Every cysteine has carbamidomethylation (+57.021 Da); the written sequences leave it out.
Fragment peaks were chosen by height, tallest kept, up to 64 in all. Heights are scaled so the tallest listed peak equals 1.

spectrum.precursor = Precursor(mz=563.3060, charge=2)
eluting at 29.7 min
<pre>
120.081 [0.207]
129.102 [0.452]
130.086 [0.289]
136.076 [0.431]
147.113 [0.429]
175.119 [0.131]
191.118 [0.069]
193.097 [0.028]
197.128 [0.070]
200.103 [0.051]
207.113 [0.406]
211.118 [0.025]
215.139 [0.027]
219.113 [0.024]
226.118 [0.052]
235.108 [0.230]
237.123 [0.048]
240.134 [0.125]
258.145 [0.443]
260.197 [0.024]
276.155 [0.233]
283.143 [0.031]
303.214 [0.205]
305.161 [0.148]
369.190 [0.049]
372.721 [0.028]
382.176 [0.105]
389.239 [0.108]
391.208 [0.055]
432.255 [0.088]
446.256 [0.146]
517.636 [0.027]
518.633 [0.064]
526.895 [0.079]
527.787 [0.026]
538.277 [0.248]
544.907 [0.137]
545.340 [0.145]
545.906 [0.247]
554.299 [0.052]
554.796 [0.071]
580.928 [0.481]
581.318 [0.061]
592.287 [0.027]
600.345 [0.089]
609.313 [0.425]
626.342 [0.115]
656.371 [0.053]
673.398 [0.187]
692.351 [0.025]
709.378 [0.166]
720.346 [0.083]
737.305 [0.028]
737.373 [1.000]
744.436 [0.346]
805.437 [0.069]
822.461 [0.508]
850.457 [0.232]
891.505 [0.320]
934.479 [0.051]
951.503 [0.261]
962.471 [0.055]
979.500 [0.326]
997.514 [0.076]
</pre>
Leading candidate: RAYFAQIEK
Confidence: secure, 99%
Competing matches: none close
Mods: none
Elemental formula: C52H80N14O14
Calculated monoisotopic mass: 1124.5978 Da
Precursor error: -0.4 ppm
Matched intensity: 67%
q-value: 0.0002
Protein's organism: Saccharomyces cerevisiae
Observed mass: 1124.597 Da
Order taken from the database: R1-Y3
Fragment ions:
<pre>
120.081 [0.207] = imm(F)
129.102 [0.452] = y1-H2O
130.086 [0.289] = y1-NH3
136.076 [0.431] = imm(Y)
147.113 [0.429] = y1
175.119 [0.131] = n/a
191.118 [0.069] = FA-CO internal
193.097 [0.028] = n/a
197.128 [0.070] = n/a
200.103 [0.051] = AQ internal
207.113 [0.406] = AY-CO internal
211.118 [0.025] = b2-NH3
215.139 [0.027] = n/a
219.113 [0.024] = FA internal
226.118 [0.052] = n/a
235.108 [0.230] = AY internal
237.123 [0.048] = n/a
240.134 [0.125] = n/a
258.145 [0.443] = y2-H2O
260.197 [0.024] = n/a
276.155 [0.233] = y2
283.143 [0.031] = n/a
303.214 [0.205] = n/a
305.161 [0.148] = b5²⁺
369.190 [0.049] = b6²⁺
372.721 [0.028] = n/a
382.176 [0.105] = AYF internal
389.239 [0.108] = y3
391.208 [0.055] = b3
432.255 [0.088] = n/a
446.256 [0.146] = n/a
517.636 [0.027] = n/a
518.633 [0.064] = n/a
526.895 [0.079] = n/a
527.787 [0.026] = n/a
538.277 [0.248] = b4
544.907 [0.137] = n/a
545.340 [0.145] = n/a
545.906 [0.247] = n/a
554.299 [0.052] = parent-H2O²⁺
554.796 [0.071] = parent-NH3²⁺
580.928 [0.481] = n/a
581.318 [0.061] = a5
592.287 [0.027] = b5-NH3
600.345 [0.089] = n/a
609.313 [0.425] = b5
626.342 [0.115] = n/a
656.371 [0.053] = n/a
673.398 [0.187] = n/a
692.351 [0.025] = n/a
709.378 [0.166] = a6
720.346 [0.083] = b6-NH3
737.305 [0.028] = n/a
737.373 [1.000] = b6
744.436 [0.346] = n/a
805.437 [0.069] = n/a
822.461 [0.508] = a7
850.457 [0.232] = b7
891.505 [0.320] = n/a
934.479 [0.051] = n/a
951.503 [0.261] = a8
962.471 [0.055] = b8-NH3
979.500 [0.326] = b8
997.514 [0.076] = n/a
</pre>

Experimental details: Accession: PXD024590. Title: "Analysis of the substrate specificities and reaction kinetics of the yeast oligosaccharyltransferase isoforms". This sample is of Saccharomyces cerevisiae origin. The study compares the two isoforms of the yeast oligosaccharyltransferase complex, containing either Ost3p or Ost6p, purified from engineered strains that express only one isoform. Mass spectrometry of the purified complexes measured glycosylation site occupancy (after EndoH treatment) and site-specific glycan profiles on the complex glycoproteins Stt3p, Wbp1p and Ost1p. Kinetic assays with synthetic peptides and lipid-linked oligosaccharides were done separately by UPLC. The peptides result from digestion with trypsin. Measured on Q Exactive (HCD).